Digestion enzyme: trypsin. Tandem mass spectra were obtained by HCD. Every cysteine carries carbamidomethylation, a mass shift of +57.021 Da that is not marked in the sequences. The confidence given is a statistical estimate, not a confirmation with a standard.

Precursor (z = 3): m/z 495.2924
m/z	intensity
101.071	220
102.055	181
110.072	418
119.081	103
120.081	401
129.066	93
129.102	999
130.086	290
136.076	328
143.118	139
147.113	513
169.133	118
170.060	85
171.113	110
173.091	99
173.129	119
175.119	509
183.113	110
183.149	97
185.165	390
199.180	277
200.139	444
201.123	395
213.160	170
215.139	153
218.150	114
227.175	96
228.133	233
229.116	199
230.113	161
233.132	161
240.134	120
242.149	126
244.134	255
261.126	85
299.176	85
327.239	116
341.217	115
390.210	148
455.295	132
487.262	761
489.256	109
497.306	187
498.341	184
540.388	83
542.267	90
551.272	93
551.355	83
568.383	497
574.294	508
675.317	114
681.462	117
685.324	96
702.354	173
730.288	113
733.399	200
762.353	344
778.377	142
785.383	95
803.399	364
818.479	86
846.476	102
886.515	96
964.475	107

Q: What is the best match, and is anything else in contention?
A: KVVQLITQSPSQR
ID confidence: near certain, 99%
Other contenders: n/a

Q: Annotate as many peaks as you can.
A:
Q immonium: 101.07
y1: 175.12
y4^2+: 244.13
b3: 327.24
VQL internal: 341.22
y3: 390.21
b4: 455.30
y4: 487.26
a5: 540.39
b5-NH3: 551.36
b5: 568.38
y5: 574.29
b6: 681.46
y6-NH3: 685.32
y6: 702.35
y7-H2O: 785.38
y7: 803.40